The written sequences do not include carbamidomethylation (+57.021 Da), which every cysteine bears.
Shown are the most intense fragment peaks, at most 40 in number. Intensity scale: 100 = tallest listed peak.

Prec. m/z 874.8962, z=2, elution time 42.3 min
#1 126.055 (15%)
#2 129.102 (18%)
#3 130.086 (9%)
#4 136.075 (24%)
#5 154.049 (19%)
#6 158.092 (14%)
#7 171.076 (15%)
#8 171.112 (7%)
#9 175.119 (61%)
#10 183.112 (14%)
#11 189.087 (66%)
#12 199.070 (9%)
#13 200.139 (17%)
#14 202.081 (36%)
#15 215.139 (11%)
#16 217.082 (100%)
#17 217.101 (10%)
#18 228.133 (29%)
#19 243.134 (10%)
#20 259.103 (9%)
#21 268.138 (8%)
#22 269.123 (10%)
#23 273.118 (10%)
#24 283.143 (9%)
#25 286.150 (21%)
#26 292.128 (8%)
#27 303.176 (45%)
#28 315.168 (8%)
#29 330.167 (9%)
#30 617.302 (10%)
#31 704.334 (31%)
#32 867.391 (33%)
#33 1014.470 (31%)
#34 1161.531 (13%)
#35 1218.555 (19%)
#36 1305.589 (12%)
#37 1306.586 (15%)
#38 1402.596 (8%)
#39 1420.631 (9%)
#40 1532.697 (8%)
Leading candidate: SEINSGFFYSNAEQR
Assignment confidence: 99%
PTMs: none
Molecular formula: C76H109N21O27
Precursor error: -1.3 ppm
Intensity explained: 82%
Backbone bonds with an ion: 11 of 14
Order not shown by the fragments: S1-E2, N11-E13
Annotated peaks: 175.119 (y1); 303.176 (y2); 617.302 (y5); 704.334 (y6); 867.391 (y7); 1014.470 (y8); 1161.531 (y9); 1218.555 (y10); 1305.589 (y11); 1532.697 (y13); 217.082 (b2); 330.167 (b3); 158.092 (y1-NH3); 286.150 (y2-NH3); 1402.596 (y12-NH3); 199.070 (b2-H2O); 189.087 (a2); 200.139 (internal IN-CO); 202.081 (internal NS); 215.139 (internal EI-CO); 228.133 (internal IN); 243.134 (internal EI); 259.103 (internal NSG); 273.118 (internal SNA); 292.128 (internal SGF); 315.168 (internal INS); 136.075 (imm Y); 1306.586 (y11 isotope)

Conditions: The protein sample was treated with trypsin for digestion. Fragmentation type: HCD.